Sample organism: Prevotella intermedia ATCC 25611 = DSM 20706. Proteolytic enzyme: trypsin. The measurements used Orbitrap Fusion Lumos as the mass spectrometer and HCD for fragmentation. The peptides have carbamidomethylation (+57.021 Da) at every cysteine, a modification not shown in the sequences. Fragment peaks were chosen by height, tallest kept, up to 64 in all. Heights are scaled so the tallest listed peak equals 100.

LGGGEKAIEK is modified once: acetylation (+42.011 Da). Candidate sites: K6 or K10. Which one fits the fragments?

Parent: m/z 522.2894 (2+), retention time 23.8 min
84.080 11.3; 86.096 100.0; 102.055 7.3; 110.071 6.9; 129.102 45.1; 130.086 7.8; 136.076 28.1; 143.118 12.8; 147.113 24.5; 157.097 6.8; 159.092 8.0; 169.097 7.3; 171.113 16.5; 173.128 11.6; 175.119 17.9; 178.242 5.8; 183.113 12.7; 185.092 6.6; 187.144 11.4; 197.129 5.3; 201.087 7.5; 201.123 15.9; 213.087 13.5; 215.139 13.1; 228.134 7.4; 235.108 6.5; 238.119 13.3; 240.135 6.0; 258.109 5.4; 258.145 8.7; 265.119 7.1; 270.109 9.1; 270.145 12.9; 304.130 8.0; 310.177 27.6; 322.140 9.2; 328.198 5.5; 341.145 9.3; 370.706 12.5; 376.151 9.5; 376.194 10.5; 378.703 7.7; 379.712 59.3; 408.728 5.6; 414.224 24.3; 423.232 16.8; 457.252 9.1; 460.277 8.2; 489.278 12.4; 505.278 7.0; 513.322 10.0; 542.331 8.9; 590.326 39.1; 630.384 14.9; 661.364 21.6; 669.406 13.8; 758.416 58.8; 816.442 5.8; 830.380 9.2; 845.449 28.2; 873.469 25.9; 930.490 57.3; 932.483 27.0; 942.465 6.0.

K6 accounts for y(1) at 147.113 and y(4) at 460.277, which K10 cannot do. With the modification at K6, the peptide reads LGGGEK(ac)AIEK.

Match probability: 0.90
Fragment annotation: 84.080 is Imm-K-NH3, 86.096 is Imm-L/I, 102.055 is Imm-E, 129.102 is y(1)-H2O, 130.086 is y(1)-NH3, 143.118 is a(2), 147.113 is y(1), 171.113 is b(2), 228.134 is b(3), 258.145 is y(2)-H2O, 408.728 is y(7)²⁺, 460.277 is y(4), 630.384 is y(5), 816.442 is y(7), 873.469 is y(8), 930.490 is y(9)